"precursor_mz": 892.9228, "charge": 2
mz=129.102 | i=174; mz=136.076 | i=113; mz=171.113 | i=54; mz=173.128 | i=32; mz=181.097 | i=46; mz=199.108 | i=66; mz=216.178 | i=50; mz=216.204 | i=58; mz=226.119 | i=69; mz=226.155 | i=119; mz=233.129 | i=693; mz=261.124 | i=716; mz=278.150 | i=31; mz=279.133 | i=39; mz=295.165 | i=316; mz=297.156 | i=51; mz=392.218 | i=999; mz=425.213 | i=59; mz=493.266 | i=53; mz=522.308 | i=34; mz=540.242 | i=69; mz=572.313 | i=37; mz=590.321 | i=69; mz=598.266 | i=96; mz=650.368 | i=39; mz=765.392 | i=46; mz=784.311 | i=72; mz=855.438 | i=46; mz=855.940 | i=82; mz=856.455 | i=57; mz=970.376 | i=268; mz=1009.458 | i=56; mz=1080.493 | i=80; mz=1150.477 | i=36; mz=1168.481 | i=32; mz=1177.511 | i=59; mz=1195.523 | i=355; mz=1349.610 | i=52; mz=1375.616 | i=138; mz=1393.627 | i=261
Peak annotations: 392.218: y3 | 261.124: int(PY) | 233.129: int(PY-CO) | 1195.523: b11 | 295.165: y2 | 1393.627: b13 | 1375.616: b13-H2O | 226.155: b2 | 136.076: imm. Y | 598.266: b11 2+ | 1080.493: b10 | 590.321: y5 | 540.242: int(PQAQD) | 226.119: int(PQ) | 199.108: int(PT) | 1177.511: b11-H2O | 425.213: int(PQAQ) | 1009.458: b9 | 171.113: int(PT-CO) | 493.266: y4 | 297.156: int(PQA) | 181.097: int(PT-H2O) | 765.392: b7 | 650.368: b6 | 572.313: y5-H2O | 522.308: b5
Best match: PKPQAQDEDADPTPYL
ID confidence: firm, 99%
Chemical formula: C78H117N19O29
Theoretical neutral mass: 1783.8265 Da
Mass error: +2.6 ppm
Cleavages seen: 10 of 15
Protein's organism: Hermetia illucens
Observed mass: 1783.831 Da

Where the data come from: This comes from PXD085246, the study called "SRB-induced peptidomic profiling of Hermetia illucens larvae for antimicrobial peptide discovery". The biological material was derived from Hermetia illucens. Whole larvae collected 24 h after injection were ground in liquid nitrogen and lysed in 8 M urea with protease inhibitor, sonicated and centrifuged; peptides were collected by ultrafiltration and analysed by EASY-nLC 1200 nanoLC-MS/MS on a Q Exactive HF-X. Experimental condition: material: whole larvae; time: fifth-instar larvae, 24 h after challenge; treatment: untreated control; extract: 8 M urea lysate, ultrafiltration filtrate (peptides). Enzyme field: none; sample not digested. Fragmentation by HCD; spectra measured on Q Exactive HF-X.